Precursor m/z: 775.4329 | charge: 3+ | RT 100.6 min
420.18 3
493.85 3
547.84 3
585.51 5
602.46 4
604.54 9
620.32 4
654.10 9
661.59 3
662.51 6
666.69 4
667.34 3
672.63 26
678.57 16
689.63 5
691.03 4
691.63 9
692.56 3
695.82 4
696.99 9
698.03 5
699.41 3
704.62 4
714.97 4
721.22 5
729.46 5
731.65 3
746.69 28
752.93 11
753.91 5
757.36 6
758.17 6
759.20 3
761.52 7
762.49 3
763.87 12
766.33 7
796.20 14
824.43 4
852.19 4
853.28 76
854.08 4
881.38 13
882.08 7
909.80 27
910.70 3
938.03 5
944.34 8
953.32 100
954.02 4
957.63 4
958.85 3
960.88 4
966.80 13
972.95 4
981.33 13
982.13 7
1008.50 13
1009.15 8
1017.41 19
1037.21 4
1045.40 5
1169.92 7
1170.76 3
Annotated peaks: 761.52: y7 | 585.51: y11++ | 654.10: y12++ | 689.63: y13++ | 746.69: y14++ | 796.20: y15++ | 853.28: y16++ | 909.80: y17++ | 953.32: y18++ | 1017.41: y19++ | 678.57: y19+++ | 420.18: b3 | 620.32: b5 | 966.80: b18++ | 762.49: y7 M+1
Rank 1: (+57.02)-YAQSLNVNAHPVIVGPITFVK [70%]
Observed mass: 2323.277 Da

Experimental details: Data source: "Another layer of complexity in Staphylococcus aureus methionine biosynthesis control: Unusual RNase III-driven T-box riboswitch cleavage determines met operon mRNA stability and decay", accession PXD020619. The sample derives from Staphylococcus aureus subsp. aureus str. Newman. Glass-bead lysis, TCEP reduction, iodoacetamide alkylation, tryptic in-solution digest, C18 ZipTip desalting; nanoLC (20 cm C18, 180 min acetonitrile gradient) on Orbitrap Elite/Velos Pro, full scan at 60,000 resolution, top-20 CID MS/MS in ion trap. Enzyme used for proteolysis: trypsin. Fragmentation method: CID. Fragment m/z values are accurate only to about 0.5.